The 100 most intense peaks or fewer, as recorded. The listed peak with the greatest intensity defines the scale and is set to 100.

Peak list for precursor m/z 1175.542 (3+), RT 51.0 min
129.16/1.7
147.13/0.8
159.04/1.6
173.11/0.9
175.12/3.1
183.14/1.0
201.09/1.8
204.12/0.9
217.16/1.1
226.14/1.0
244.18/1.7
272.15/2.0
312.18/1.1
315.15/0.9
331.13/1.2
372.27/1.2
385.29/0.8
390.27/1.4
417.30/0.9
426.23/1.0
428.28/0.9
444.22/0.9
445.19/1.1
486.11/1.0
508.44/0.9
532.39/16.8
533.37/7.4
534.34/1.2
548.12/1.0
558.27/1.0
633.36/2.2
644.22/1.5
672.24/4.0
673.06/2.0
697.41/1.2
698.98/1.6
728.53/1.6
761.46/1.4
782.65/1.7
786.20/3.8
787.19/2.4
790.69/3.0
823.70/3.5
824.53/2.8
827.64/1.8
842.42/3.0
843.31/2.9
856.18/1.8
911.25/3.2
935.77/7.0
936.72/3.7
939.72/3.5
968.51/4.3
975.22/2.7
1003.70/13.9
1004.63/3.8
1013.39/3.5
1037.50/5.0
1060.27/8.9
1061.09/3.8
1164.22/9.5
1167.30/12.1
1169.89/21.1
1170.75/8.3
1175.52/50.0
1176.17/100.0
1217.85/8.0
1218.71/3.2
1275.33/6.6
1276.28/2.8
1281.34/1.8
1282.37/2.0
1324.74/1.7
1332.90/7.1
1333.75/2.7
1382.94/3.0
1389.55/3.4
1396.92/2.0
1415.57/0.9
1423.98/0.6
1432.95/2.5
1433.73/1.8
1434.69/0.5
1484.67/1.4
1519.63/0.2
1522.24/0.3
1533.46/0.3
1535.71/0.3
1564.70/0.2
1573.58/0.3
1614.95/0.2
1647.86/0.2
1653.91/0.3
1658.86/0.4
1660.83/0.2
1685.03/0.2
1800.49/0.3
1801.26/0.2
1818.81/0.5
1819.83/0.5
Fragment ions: 175.12 -> y1 +R, 390.27 -> y3 +SK, 633.36 -> y5 +NE, 761.46 -> y6 +K, 1396.92 -> y12, 698.98 -> y12++, 786.20 -> y14++ +SS, 842.42 -> y15++ +L, 911.25 -> y16++ +H, 939.72 -> y17++ +G, 975.22 -> y18++ +A, 1003.70 -> y19++ +G, 1060.27 -> y20++ +I, 1275.33 -> y23++ +DWE, 1332.90 -> y24++ +D, 1432.95 -> y26++ +SL, 1484.67 -> y27++ +C, 201.09 -> b2 +LS, 444.22 -> b4 +EN, 558.27 -> b5 +N, 1519.63 -> b13, 1382.94 -> b26++, 372.27 -> y3-H2O, 183.14 -> b2-H2O, 312.18 -> b3-H2O, 426.23 -> b4-H2O, 644.22 -> b6-NH3, 173.11 -> a2, 1217.85 -> y22++ or b23++, 1169.89 -> parent-H2O+++, 159.04 -> Imm-W
Candidate: LSENNCSLDDWEIGAGHLSSSAFNSEKNESKR (prob. 99%)
Modifications: none; Formula: C146H226N44O56S; Monoisotopic mass: 3523.5910 Da; Intensity explained: 27%; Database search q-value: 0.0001; Observed mass: 3523.604 Da; Order not shown by the fragments: L1-S2, E3-N4, S7-L8, D10-E12, S21-E26, N28-E29, S30-K31

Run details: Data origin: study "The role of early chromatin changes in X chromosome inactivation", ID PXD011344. Species sampled: Mus musculus. Conditions of this sample: strain: TX1072 female embryonic stem cell line or derived clone; material: embryonic stem cell nuclear extract; extract: anti-FLAG immunoprecipitation, on-bead digest. The digest was prepared with trypsin. Fragmentation by HCD; spectra measured on Orbitrap Fusion. Fragment tolerance: 0.5 m/z.